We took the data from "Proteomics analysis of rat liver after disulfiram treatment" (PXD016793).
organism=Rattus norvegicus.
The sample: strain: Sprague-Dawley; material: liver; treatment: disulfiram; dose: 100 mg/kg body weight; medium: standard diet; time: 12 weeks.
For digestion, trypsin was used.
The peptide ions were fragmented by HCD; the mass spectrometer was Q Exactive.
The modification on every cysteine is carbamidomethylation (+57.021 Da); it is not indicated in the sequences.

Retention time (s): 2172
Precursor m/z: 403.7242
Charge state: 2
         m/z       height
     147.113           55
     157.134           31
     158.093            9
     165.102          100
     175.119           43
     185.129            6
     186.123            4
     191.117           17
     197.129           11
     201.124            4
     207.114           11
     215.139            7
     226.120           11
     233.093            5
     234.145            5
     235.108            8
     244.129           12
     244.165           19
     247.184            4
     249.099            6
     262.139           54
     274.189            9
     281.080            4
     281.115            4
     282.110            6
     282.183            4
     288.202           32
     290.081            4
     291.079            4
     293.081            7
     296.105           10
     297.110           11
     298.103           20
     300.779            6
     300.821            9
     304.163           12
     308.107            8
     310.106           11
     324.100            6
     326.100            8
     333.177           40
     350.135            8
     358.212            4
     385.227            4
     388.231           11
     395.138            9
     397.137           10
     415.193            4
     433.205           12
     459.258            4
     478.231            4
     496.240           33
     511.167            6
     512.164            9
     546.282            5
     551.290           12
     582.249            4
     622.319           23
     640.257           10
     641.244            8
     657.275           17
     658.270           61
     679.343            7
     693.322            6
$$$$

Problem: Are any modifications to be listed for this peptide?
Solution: No.

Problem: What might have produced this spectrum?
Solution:
- ALYTNPK (0.95)

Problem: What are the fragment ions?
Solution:
ion	m/z
y1	147.113
a2	157.134
b2	185.129
y2	244.165
y3	358.212
y4	459.258
y5	622.319

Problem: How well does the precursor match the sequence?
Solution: +0.5 ppm, based on a calculated m/z of 403.7240.